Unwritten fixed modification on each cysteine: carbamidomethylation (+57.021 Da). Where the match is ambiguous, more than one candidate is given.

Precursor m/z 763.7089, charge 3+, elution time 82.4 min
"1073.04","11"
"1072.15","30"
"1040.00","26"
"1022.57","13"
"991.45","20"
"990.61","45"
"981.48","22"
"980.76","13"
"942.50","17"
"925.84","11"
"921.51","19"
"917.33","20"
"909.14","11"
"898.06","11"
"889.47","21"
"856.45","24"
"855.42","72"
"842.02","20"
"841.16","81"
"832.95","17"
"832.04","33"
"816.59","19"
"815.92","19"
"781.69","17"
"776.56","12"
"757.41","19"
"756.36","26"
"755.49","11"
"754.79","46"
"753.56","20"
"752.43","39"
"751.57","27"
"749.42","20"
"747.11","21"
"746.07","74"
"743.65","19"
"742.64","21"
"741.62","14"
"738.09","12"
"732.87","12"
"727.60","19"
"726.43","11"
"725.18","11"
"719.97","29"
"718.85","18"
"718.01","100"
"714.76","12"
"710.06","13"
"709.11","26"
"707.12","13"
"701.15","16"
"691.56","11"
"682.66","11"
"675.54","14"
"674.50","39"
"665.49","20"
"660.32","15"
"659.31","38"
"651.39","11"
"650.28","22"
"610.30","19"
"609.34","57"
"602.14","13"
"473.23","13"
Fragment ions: 473.23 [y3]; 602.14 [y4]; 609.34 [b5]; 610.30 [b5 M+1]; 659.31 [y5]; 660.32 [y5 M+1]; 674.50 [y11 2+]; 701.15 [b12 2+]; 718.01 [y12 2+]; 756.36 [b6]; 815.92 [b14 2+]; 841.16 [y14 2+]; 855.42 [b7]; 856.45 [b7 M+1]; 889.47 [y7]; 909.14 [b16 2+]; 942.50 [b8]; 990.61 [y8 or b17 2+]
First choice: FYQGIFVSPFLTETGEYYK, 0.99
PTMs: none | Elemental formula: C112H153N21O31 | Precursor error: +0.3 ppm | Explained intensity: 41% | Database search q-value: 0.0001 | Source protein: Cullin-2 (Cul2, Q9D4H8) | Position in protein: 202-220 | Protein's organism: Mus musculus | Observed mass: 2288.105 Da | Order not shown by the fragments: F1-I5, P9-T12, E13-T14, Y17-K19

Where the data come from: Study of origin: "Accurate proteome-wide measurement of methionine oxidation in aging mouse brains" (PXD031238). Sample from Mus musculus. The sample: strain: C57BL/6; material: brain cortex. The enzyme used for digestion was trypsin. Fragmentation by CID; spectra measured on Orbitrap Fusion Lumos. The fragment scans are low resolution (about ±0.5 m/z).